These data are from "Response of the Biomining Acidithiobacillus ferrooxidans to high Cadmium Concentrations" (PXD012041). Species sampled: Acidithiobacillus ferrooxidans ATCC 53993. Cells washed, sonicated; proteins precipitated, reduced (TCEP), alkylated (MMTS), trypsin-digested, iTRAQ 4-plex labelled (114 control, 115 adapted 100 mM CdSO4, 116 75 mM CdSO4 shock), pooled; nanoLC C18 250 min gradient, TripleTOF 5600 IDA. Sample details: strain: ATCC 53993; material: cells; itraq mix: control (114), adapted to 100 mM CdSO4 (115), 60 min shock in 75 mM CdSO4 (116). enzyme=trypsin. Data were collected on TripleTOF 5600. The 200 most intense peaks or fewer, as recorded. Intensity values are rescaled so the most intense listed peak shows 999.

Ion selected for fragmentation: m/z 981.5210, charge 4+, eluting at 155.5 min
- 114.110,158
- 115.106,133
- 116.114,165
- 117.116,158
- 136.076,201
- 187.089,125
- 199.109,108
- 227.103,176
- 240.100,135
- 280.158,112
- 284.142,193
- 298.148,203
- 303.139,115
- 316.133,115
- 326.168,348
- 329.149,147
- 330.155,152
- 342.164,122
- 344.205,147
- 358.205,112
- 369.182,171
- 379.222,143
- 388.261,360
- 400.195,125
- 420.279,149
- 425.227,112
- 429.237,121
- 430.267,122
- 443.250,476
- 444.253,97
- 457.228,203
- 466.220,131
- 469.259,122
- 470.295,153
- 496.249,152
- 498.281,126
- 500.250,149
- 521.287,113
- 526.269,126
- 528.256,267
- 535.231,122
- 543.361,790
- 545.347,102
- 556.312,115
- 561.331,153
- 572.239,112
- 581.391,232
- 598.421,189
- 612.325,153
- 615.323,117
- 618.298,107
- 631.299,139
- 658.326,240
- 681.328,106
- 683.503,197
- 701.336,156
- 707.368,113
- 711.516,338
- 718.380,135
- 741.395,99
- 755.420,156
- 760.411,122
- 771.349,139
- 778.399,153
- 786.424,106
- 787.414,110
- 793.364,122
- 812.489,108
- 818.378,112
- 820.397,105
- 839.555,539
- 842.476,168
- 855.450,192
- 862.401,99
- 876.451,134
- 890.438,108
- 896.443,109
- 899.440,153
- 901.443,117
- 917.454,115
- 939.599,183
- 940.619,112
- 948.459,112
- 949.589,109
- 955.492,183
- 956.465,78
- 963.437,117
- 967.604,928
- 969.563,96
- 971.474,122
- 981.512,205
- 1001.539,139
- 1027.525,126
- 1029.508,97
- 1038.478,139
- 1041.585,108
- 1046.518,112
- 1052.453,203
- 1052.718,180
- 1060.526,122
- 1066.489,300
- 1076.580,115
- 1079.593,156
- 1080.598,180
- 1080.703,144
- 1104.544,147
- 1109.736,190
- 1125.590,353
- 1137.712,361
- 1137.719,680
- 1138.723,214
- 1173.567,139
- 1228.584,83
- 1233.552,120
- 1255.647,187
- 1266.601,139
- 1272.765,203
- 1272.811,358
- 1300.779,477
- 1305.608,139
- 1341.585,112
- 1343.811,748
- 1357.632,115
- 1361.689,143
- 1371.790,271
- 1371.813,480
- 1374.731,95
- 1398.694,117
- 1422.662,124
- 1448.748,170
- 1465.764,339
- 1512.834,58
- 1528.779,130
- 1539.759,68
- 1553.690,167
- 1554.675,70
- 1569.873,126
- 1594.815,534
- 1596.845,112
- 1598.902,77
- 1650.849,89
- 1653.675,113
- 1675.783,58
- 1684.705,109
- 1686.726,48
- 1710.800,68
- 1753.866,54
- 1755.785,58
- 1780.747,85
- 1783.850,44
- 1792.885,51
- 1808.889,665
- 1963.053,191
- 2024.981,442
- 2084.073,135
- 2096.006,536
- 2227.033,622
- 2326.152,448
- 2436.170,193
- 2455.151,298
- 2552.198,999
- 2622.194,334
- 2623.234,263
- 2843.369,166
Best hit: (itraq4)-RLALLQQLGYAPEVMATDVDESPRPGESPDALALR, probability 99%
PTMs: an iTRAQ 4-plex tag on the N-terminus | Formula: C168[13C]3H280N47[15N]O55S | Theoretical neutral mass: 3922.0380 Da | Precursor mass error: +4.3 ppm | Bond coverage: 18 of 34 | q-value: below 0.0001 | Protein: dTTP/UTP pyrophosphatase (DN052_11035, A0A2W1K3B8) | Position in protein: 13-47 | Organism: Acidithiobacillus ferrooxidans | Order taken from the database: R1-L4, L5-Q6, T17-D18, V19-D20, S22-R24, P25-E27, S28-D30, A31-R35
Explained peaks: [(114.110, "reporter ion"), (115.106, "reporter ion"), (116.114, "reporter ion"), (117.116, "reporter ion"), (136.076, "immonium Y"), (227.103, "PE internal"), (326.168, "PEV internal"), (420.279, "b6^2+"), (543.361, "y5"), (581.391, "b4-NH3"), (598.421, "b4"), (839.555, "b6"), (842.476, "y8"), (896.443, "y17-NH3^2+"), (948.459, "y27^3+"), (949.589, "b7-H2O"), (967.604, "b7"), (981.512, "parent^4+"), (1080.703, "b8"), (1125.590, "y11"), (1137.719, "b9"), (1138.723, "b9 13C"), (1300.779, "b10"), (1361.689, "y13-NH3"), (1371.813, "b11"), (1448.748, "y14-NH3"), (1465.764, "y14"), (1594.815, "y15"), (1808.889, "y17"), (2024.981, "y19"), (2096.006, "y20"), (2227.033, "y21"), (2326.152, "y22"), (2455.151, "y23"), (2552.198, "y24"), (2623.234, "y25"), (2843.369, "y27")]